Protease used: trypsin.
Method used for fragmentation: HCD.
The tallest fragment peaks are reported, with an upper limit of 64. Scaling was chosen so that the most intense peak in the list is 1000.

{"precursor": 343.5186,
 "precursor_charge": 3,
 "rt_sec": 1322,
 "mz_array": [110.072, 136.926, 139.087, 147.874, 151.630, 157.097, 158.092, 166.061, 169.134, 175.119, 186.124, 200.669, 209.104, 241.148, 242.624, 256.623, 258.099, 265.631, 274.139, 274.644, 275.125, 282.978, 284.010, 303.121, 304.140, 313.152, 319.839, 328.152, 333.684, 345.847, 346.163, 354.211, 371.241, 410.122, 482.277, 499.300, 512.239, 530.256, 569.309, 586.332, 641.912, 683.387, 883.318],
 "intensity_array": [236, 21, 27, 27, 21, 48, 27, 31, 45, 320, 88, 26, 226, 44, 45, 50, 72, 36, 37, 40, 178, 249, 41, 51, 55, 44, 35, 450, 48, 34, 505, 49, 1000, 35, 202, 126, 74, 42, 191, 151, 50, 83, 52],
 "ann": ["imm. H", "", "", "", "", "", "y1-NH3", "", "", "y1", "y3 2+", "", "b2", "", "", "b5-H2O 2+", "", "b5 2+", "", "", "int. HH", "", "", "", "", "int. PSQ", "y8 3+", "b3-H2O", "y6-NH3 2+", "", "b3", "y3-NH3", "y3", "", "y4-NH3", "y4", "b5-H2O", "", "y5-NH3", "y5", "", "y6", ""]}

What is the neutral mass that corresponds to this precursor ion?
Take the m/z, subtract 1.00728, multiply what remains by 3, and you get 1027.534 Da.

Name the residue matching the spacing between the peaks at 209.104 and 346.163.
Observed difference: 137.059. Matching residue: histidine (H). Residue mass: 137.059.

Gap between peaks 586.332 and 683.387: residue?
The gap is 97.055, which matches proline (P), residue mass 97.053.

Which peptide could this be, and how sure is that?
AHHPSQPVR
Confidence in the match: 0.99